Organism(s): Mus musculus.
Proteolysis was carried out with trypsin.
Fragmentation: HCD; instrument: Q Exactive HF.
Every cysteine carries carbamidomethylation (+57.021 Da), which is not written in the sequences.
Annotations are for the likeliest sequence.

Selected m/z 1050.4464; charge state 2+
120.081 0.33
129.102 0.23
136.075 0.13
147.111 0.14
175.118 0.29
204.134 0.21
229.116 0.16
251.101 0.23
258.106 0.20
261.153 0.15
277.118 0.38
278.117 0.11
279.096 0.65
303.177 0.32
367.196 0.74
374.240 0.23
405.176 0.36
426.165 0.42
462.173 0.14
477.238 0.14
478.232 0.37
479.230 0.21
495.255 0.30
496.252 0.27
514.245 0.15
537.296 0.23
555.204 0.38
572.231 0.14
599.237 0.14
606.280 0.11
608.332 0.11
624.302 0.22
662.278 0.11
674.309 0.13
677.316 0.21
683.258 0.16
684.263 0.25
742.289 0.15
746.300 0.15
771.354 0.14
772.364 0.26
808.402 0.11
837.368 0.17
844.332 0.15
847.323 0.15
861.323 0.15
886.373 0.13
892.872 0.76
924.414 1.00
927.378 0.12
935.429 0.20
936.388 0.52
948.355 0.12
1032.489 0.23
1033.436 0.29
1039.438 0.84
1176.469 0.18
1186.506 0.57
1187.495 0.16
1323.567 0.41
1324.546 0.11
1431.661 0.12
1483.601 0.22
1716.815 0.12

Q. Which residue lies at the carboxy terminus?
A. Arginine, R.

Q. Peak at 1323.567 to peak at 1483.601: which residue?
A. Gap of 160.034 observed, consistent with residue mass 160.031 for cysteine (C) with carbamidomethylation.

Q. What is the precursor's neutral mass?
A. From (m/z − 1.00728) × 2 we get 2098.878 Da.

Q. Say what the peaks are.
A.
mz,ion
120.08,F immonium
136.08,Y immonium
175.12,y1
229.12,b2
303.18,y2
599.24,PGFCH internal
662.28,y10^2
674.31,y5
746.30,PGFCHF internal
837.37,y6
892.87,y14^2
924.41,y7
927.38,y15-H2O^2
936.39,y15^2
1039.44,y8
1176.47,b10
1186.51,y9
1323.57,y10
1483.60,y11

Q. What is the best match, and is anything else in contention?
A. VESPGFCHFN(+0.98)SYNQEQR - 0.99

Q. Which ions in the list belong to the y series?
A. y1, y2, y5, y6, y7, y8, y9, y10, y11, y14 and y15.

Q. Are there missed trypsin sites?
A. Missed cleavages: none.